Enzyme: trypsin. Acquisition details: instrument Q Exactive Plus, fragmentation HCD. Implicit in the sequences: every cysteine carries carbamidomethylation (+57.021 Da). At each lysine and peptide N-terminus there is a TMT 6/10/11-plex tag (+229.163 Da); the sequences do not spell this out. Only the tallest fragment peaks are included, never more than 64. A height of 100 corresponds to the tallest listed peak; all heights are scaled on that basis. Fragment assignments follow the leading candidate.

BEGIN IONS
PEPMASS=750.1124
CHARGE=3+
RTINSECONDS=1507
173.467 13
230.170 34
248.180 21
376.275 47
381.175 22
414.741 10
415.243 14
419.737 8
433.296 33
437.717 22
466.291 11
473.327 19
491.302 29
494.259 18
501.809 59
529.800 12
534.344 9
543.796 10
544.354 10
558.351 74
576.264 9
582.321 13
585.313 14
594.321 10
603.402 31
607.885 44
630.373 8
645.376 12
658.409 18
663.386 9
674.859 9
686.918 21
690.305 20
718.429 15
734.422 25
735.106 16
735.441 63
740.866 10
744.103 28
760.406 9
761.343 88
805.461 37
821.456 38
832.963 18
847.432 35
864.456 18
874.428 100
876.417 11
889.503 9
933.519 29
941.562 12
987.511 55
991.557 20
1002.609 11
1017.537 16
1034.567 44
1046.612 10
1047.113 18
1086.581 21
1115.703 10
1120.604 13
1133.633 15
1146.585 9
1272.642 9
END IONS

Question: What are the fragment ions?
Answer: 376.275 y1, 433.296 y2, 603.402 y4, 718.429 y5, 805.461 y6, 933.519 y8, 1034.567 y9, 1133.633 y10, 466.291 b4++, 1002.609 b5, 501.809 b5++, 1115.703 b6, 558.351 b6++, 607.885 b7++, 658.409 b8++, 686.918 b9++, 1017.537 y9-NH3, 744.103 p-H2O+++, 230.170 intact tag

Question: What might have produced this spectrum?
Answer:
* KGTWAIVTGASDGLGK (near certain)